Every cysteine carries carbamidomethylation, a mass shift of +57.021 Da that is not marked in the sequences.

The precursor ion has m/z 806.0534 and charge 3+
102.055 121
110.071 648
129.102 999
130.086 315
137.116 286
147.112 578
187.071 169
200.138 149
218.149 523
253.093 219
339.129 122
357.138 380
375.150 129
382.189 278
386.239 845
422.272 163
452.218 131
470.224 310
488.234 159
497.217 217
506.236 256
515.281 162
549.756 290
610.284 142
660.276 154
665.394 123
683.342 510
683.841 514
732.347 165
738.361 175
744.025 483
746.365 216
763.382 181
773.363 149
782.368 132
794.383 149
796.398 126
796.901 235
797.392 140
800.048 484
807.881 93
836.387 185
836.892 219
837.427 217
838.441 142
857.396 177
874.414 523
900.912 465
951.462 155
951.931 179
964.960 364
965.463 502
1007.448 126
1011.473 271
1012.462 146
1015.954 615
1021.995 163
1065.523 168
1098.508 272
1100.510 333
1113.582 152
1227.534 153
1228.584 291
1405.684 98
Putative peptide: ADTSLKSNASTLESHETEEPAAK [99%]
Mods: none; Molecular formula: C99H162N28O42; Theoretical neutral mass: 2415.1401 Da; Matched intensity: 63%; From protein: tRNA (adenine(58)-N(1))-methyltransferase non-catalytic subunit TRM6 (TRMT6, Q9UJA5); Taxon: Homo sapiens; Observed mass: 2415.138 Da; Order not shown by the fragments: T3-S4, N8-L12, T17-E18, P20-A21
Ions assigned: 102.055 is imm. E, 110.071 is imm. H, 129.102 is y1-H2O, 130.086 is y1-NH3, 147.112 is y1, 187.071 is b2, 200.138 is y2-H2O, 218.149 is y2, 357.138 is b4-H2O, 375.150 is b4, 386.239 is y4, 470.224 is b5-H2O, 488.234 is b5, 506.236 is y9^2+, 515.281 is y5, 549.756 is y10^2+, 744.025 is y21^3+, 782.368 is y22^3+, 800.048 is precursor-H2O^3+, 836.387 is b16^2+, 836.892 is b16^2+ isotope, 857.396 is y16^2+, 874.414 is y8, 900.912 is y17^2+, 964.960 is y18^2+, 965.463 is y18^2+ isotope, 1007.448 is b19-NH3^2+, 1011.473 is y9, 1015.954 is b19^2+, 1098.508 is y10, 1227.534 is y11, 1405.684 is b14

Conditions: The material is from Homo sapiens. Experimental condition: extract: whole proteome; method: triplex SILAC (light/medium/heavy), basic reversed-phase fractionation, Q Exactive; silac mix: light lenalidomide 1 uM, medium lenalidomide 10 uM, heavy DMSO; fraction: 07. Protease used: trypsin. Spectra were acquired by HCD fragmentation.